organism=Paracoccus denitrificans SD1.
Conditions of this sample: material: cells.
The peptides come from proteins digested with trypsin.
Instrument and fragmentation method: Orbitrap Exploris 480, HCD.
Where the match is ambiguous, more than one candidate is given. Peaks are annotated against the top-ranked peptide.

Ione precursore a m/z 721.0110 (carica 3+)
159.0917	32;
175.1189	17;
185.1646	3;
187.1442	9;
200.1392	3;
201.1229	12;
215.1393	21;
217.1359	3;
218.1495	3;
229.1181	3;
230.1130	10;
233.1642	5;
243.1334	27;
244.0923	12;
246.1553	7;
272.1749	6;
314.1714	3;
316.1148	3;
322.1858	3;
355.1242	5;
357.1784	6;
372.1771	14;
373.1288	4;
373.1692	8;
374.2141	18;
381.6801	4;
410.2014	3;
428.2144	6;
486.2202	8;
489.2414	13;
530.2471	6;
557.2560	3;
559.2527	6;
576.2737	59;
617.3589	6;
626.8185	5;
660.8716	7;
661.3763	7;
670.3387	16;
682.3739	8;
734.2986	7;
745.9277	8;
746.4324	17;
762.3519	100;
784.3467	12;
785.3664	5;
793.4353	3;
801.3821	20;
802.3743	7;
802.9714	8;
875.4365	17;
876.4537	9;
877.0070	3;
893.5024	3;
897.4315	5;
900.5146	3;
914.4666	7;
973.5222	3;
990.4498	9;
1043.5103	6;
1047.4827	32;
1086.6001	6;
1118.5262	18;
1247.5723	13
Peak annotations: 762.3519 [y6]; 576.2737 [y5]; 159.0917 [W immonium]; 1047.4827 [y9]; 243.1334 [b2]; 215.1393 [a2]; 801.3821 [b7]; 374.2141 [y3]; 1118.5262 [y10]; 875.4365 [y7]; 175.1189 [y1]; 670.3387 [b6]; 372.1771 [b3]; 489.2414 [y4]; 1247.5723 [y11]; 784.3467 [b7-NH3]; 201.1229 [int DI-CO]; 244.0923 [int DQ]; 373.1692 [y6-NH3 2+]; 486.2202 [int EELN]; 246.1553 [y2]; 914.4666 [b8]; 1043.5103 [b9]; 559.2527 [y5-NH3]; 357.1784 [int ELN]; 428.2144 [int ELNA]; 897.4315 [b8-NH3]; 381.6801 [y6 2+]; 314.1714 [int IEA]; 229.1181 [int DI]
Putative IDs: {"LEELNAMIEAGDIWSDQAR": "high"}
Mods: none
Calculated monoisotopic mass: 2160.0157 Da
Mass error: -2.1 ppm
Share of listed intensity explained: 73%
Backbone bonds with an ion: 14 of 18
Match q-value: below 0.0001
Order not shown by the fragments: L1-E2, L4-A6, G11-D12